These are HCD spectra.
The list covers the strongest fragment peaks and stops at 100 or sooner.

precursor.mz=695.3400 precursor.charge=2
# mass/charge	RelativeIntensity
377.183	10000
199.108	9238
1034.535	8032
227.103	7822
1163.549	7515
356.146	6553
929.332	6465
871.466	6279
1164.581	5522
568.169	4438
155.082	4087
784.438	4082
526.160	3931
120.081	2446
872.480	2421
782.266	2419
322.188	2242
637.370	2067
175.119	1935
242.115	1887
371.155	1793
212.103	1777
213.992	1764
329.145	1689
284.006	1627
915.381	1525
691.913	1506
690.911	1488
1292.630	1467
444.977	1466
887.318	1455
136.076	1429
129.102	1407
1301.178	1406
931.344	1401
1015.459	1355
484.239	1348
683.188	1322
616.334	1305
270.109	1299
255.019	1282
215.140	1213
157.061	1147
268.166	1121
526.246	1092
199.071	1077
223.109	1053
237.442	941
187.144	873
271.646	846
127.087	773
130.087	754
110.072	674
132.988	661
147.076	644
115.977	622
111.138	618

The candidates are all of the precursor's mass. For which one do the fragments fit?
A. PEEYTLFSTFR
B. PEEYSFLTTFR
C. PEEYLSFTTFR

B, namely PEEYSFLTTFR.

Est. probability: 99%
Fragment annotation: 199.108 = a(2)+ | 1034.535 = y(8)+ | 227.103 = b(2)+ | 356.146 = b(3)+ | 871.466 = y(7)+ | 784.438 = y(6)+ | 120.081 = F immonium | 322.188 = y(2)+ | 637.370 = y(5)+ | 175.119 = y(1)+ | 1292.630 = y(10)+ | 136.076 = Y immonium